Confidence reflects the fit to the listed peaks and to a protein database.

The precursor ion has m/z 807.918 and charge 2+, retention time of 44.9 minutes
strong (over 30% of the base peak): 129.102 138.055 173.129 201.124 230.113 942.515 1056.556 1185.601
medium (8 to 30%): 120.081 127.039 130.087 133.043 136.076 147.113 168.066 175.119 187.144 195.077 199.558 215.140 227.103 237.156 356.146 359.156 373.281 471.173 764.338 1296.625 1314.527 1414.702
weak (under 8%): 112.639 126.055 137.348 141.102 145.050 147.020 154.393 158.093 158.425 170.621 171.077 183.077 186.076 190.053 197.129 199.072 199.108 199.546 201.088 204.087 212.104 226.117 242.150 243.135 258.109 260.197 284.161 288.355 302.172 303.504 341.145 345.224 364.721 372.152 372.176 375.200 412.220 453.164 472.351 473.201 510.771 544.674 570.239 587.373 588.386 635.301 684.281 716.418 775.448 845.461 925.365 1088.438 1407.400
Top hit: TVTQENPEEDVLLK, 99%
Elemental formula: C69H115N17O27 | Share of listed intensity explained: 61% | Source protein: 40S ribosomal protein S8 (A0A5K4FBY9) | Residues whose order the peaks leave open: T1-V2
Fragment matches: y1-H2O+ (129.102); y1-NH3+ (130.087); y1+ (147.113); a2+ (173.129); internal PE-CO (199.108); b2+ (201.124); internal NP (212.104); internal PE (227.103); internal TQ (230.113); internal QE (258.109); y2+ (260.197); b3-H2O+ (284.161); b3+ (302.172); internal ENP (341.145); internal PEE (356.146); internal TQE (359.156); internal QEN (372.152); y3+ (373.281); b4-H2O+ (412.220); internal PEED (471.173); y4+ (472.351); internal TQEN (473.201); internal PEEDV (570.239); y5+ (587.373); y6+ (716.418); y7+ (845.461); y8+ (942.515); y9+ (1056.556); y10+ (1185.601); y11-NH3+ (1296.625); y12+ (1414.702)

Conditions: The sample is from Schistosoma mansoni. The sample: material: esophageal fragment; time: adult, 45 days after mouse infection. Peptides were generated by digestion with trypsin.